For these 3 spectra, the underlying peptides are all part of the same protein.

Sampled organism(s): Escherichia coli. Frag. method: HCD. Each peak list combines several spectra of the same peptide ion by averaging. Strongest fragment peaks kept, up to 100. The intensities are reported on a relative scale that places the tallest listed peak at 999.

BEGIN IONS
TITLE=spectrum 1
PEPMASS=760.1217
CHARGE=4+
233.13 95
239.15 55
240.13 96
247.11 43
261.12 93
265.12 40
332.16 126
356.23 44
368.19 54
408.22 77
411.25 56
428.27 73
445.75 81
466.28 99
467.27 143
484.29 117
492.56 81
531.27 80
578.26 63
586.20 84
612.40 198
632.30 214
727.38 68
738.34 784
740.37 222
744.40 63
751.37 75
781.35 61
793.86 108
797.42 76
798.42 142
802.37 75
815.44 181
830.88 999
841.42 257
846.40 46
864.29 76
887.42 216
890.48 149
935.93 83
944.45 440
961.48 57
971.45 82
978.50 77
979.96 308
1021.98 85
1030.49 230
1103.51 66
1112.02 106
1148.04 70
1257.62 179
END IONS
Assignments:
428.27	y3+
612.40	y5+
890.48	y7+
445.75	y7++
632.30	y10++
738.34	y12++
492.56	y12+++
802.37	y13++
830.88	y14++
887.42	y15++
944.45	y16++
979.96	y17++
1030.49	y18++
1112.02	y19++
484.29	b5+
744.40	b7+
815.44	b8+
408.22	b8++
978.50	b9+
411.25	y3-NH3+
793.86	y13-NH3++
935.93	y16-NH3++
971.45	y17-NH3++
1021.98	y18-NH3++
1103.51	y19-NH3++
239.15	b2-H2O+
240.13	b2-NH3+
368.19	b4-NH3+
466.28	b5-H2O+
467.27	b5-NH3+
727.38	b7-NH3+
797.42	b8-H2O+
798.42	b8-NH3+
961.48	b9-NH3+
531.27	b10-H2O++
233.13	int(PY-CO)
247.11	int(YT-H2O)
261.12	int(PY)
265.12	int(YT)
332.16	int(PYA)
356.23	int(KGAV)
586.20	int(PDEED)
Proposed sequence: QKGAVPYAYTANLGQPDEEDYDAIPRR, 99%

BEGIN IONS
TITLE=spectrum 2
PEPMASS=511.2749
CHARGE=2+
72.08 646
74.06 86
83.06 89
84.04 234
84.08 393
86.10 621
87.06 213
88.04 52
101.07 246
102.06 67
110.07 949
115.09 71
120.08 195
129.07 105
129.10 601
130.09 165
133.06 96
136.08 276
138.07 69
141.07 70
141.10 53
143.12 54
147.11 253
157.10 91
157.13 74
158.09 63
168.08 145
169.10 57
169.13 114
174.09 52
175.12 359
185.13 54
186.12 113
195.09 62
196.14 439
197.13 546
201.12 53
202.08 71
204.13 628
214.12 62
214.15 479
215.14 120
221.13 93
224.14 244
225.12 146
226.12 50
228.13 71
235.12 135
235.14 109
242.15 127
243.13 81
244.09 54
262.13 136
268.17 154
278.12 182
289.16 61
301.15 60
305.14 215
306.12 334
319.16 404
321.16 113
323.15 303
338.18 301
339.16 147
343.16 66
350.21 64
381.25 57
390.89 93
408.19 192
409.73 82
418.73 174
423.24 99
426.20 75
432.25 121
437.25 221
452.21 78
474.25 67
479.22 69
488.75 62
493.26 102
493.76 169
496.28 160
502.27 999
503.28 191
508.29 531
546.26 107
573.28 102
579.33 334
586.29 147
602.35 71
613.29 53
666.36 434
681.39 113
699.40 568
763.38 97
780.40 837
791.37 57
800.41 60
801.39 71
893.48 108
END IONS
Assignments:
147.11	y1+
204.13	y2+
319.16	y3+
432.25	y4+
503.28	y5+
602.35	y6+
699.40	y7+
350.21	y7++
418.73	y8++
893.48	y9+
323.15	b3+
129.10	y1-H2O+
130.09	y1-NH3+
186.12	y2-H2O+
301.15	y3-H2O+
168.08	b2-H2O+
305.14	b3-H2O+
306.12	b3-NH3+
573.28	b6-NH3+
800.41	b8-H2O+
801.39	b8-NH3+
101.07	a1+
158.09	a2+
502.27	precursor-H2O++
268.17	int(PVA)
381.25	int(PVAL)
496.28	int(PVALN(deam))
72.08	immonium V
84.04	immonium Q-NH3
84.08	immonium K-NH3
86.10	immonium L/I
110.07	immonium H
Proposed sequence: QGHPVALN(deam)GK, 99%

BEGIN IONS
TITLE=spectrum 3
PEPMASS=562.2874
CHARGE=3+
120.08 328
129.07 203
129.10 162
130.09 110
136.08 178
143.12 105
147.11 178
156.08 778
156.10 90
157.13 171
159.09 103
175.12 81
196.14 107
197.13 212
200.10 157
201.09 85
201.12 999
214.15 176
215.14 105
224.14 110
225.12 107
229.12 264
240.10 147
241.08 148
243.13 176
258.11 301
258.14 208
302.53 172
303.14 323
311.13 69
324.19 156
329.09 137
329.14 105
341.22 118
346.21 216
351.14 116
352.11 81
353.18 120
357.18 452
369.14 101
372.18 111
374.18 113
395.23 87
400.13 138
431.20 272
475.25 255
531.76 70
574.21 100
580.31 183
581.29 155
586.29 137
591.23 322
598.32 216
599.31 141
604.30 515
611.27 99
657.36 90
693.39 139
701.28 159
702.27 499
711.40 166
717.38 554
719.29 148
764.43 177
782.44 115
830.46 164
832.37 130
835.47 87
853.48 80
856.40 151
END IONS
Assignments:
156.08	y1+
303.14	y2+
374.18	y3+
431.20	y4+
591.23	y5+
719.29	y6+
832.37	y7+
341.22	b3+
598.32	b6+
711.40	b7+
782.44	b8+
853.48	b9+
702.27	y6-NH3+
224.14	b2-H2O+
225.12	b2-NH3+
324.19	b3-NH3+
395.23	b4-NH3+
580.31	b6-H2O+
581.29	b6-NH3+
693.39	b7-H2O+
764.43	b8-H2O+
835.47	b9-H2O+
214.15	a2+
240.10	int(AEG-H2O)
258.11	int(AEG)
357.18	int(VAEG)
120.08	immonium F
Proposed sequence: QLVAEGIAAIQC(cam)GAFH, 99%

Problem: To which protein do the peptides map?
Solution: Argininosuccinate synthase (argG, P0A6E4).

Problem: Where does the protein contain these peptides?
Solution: QKGAVPYAYTANLGQPDEEDYDAIPRR (33-59), QLVAEGIAAIQCGAFH (76-91), QGHPVALNGK (243-252).

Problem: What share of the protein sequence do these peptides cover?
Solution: Of 447 residues, they cover 53 (12%).